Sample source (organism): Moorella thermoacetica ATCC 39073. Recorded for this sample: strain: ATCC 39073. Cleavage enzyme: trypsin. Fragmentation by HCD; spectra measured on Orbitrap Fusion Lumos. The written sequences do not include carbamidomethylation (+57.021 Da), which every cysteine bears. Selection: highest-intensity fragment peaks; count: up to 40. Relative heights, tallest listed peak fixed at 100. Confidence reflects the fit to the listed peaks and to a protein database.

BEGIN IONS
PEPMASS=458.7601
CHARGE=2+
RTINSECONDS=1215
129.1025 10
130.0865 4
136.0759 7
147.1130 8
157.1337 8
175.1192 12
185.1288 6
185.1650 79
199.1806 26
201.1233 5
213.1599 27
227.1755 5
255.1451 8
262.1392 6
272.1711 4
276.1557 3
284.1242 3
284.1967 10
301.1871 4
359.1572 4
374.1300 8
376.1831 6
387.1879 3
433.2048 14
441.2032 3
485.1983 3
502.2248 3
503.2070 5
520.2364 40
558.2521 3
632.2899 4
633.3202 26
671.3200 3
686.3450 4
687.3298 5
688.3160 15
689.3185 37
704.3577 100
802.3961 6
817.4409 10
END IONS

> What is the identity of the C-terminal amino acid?
Lysine, symbol K.

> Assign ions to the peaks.
129.1025 y1-H2O, 130.0865 y1-NH3, 147.1130 y1, 157.1337 internal IA-CO, 185.1288 internal IA, 185.1650 a2, 201.1233 internal LS, 213.1599 b2, 262.1392 y2, 284.1967 b3, 359.1572 y3-NH3, 374.1300 internal SGND, 376.1831 y3, 433.2048 y4, 502.2248 y5-H2O, 503.2070 y5-NH3, 520.2364 y5, 633.3202 y6, 686.3450 y7-H2O, 687.3298 y7-NH3, 704.3577 y7, 817.4409 y8

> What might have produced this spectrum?
VIALSGNDK
Match confidence: very strong

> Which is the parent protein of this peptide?
Penicillin-binding protein 1A (Moth_1710, Q2RHS7), residues 882 to 890 (not unique: other genes encoding it, 1).

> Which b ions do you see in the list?
b2 and b3.

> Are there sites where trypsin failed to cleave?
The peptide contains none.